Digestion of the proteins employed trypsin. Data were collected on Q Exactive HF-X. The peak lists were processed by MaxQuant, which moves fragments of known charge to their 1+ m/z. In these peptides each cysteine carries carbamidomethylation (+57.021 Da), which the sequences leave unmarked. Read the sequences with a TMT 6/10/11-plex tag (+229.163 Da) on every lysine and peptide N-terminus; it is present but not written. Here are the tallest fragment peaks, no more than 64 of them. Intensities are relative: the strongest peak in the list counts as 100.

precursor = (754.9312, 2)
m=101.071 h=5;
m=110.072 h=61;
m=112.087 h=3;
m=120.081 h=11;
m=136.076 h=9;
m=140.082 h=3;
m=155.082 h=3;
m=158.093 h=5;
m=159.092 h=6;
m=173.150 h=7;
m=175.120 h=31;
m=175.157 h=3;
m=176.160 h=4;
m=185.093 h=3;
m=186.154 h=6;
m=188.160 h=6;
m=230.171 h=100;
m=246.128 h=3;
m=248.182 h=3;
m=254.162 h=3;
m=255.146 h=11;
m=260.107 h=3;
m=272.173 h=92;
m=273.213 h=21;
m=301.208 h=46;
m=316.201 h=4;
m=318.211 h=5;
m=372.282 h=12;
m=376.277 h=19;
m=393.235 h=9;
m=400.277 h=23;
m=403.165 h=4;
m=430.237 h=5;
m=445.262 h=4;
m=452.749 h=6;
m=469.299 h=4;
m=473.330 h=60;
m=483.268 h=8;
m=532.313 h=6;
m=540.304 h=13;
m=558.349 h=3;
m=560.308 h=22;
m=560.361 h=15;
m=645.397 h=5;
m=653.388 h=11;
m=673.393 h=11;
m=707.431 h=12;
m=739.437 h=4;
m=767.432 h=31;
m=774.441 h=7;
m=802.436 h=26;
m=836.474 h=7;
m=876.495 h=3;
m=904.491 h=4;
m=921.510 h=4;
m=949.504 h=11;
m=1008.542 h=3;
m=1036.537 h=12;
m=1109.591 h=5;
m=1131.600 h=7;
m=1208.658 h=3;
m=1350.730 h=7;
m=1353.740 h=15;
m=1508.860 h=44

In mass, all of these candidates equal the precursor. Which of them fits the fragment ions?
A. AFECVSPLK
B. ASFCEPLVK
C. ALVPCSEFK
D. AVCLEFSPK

D
Ion types: b and y; matched: 3 for A, 3 for B, 3 for C and 14 for D.

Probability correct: 0.99
Assigned peaks: intact tag = 230.171, y2 = 473.330, b1 = 301.208, parent = 1508.860, b5 = 802.436, b2 = 400.277, b3 = 560.308, a1 = 273.213, y1 = 376.277, y3 = 560.361, y4 = 707.431, a2 = 372.282, b7 = 1036.537, b4 = 673.393, b6 = 949.504, immonium F = 120.081, y5 = 836.474, a5 = 774.441, a3 = 532.313, a4 = 645.397, y7 = 1109.591, a6 = 921.510, int CLE = 403.165, y8 = 1208.658, a7 = 1008.542